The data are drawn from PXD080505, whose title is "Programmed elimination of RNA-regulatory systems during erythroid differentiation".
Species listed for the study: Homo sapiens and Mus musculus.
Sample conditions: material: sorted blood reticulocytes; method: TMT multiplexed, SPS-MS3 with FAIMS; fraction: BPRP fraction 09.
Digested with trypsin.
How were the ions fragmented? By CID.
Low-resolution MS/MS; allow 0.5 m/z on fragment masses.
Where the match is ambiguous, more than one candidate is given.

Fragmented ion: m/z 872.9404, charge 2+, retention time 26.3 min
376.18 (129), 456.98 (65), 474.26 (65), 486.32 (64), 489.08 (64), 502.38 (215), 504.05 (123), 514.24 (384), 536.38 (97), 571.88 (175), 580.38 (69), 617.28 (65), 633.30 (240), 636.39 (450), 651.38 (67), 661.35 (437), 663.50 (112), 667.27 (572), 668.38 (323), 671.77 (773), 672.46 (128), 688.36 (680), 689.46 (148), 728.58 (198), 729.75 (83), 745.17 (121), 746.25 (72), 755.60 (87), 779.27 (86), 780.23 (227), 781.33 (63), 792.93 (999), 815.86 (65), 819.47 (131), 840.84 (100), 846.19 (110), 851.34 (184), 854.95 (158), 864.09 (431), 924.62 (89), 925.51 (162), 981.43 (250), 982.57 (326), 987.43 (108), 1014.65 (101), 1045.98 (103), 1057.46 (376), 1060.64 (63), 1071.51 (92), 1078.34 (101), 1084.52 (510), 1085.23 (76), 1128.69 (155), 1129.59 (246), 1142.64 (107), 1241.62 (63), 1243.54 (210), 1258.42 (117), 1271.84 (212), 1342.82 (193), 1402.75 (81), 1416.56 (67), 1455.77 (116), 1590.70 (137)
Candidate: [TMT6plex]-GVQFPPSDGEPETR 90%
PTMs: a TMT 6/10/11-plex tag on the N-terminus
Chemical formula: C73[13C]4H118N19[15N]O26
Calculated monoisotopic mass: 1743.8631 Da
Share of listed intensity explained: 32%
Bonds covered: 5 of 13
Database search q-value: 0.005
Organism: Mus musculus
Neutral mass: 1743.866 Da
Order not shown by the fragments: G1-Q3, P6-D8, G9-E10, P11-R14
Peak identities: 688.36 [y6+], 1084.52 [y10+], 661.35 [b4+], 864.09 [precursor-H2O++], 514.24 [b3+], 1057.46 [b8+], 633.30 [a4+], 502.38 [y4+], 1243.54 [b10+], 925.51 [b7-NH3+], 689.46 [y6+ 13C], 987.43 [y9+], 924.62 [b7-H2O+], 486.32 [a3+]